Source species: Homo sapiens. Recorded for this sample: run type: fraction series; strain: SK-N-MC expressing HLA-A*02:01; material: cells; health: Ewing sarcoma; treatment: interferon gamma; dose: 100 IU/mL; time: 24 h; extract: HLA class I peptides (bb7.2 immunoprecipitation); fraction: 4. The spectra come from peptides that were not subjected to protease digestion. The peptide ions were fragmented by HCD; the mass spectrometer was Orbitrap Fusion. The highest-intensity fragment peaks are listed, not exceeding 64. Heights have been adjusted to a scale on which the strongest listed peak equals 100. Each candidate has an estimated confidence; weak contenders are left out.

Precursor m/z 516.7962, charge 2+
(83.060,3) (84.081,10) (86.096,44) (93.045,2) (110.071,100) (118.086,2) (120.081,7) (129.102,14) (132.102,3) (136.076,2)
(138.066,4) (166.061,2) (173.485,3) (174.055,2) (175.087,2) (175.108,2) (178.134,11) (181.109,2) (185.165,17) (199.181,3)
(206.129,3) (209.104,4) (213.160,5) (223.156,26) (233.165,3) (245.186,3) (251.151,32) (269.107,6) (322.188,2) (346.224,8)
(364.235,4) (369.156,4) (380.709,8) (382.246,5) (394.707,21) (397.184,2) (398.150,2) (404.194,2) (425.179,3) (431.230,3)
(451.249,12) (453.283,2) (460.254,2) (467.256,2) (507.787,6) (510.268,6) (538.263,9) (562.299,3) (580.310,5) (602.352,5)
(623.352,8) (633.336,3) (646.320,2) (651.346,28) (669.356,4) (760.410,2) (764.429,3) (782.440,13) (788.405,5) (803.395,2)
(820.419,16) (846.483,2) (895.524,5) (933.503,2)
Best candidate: HLLSEAHLL
Certainty: 0.99
Mods: none; Elemental formula: C47H77N13O13; Precursor mass error: +1.4 ppm; Explained intensity: 68%; Cleavages seen: 7 of 8; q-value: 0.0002; Taxon: Homo sapiens; Observed mass: 1031.578 Da
Ion assignments:
132.10  y1
245.19  y2
382.25  y3
453.28  y4
669.36  y6
782.44  y7
895.52  y8
251.15  b2
364.24  b3
580.31  b5
651.35  b6
788.41  b7
394.71  b7++
451.25  b8++
764.43  y7-H2O
346.22  b3-H2O
562.30  b5-H2O
633.34  b6-H2O
223.16  a2
623.35  a6
760.41  a7
507.79  parent-H2O++
181.11  internal AH-CO
209.10  internal AH
322.19  internal AHL
425.18  internal SEAH
86.10  imm. L/I
110.07  imm. H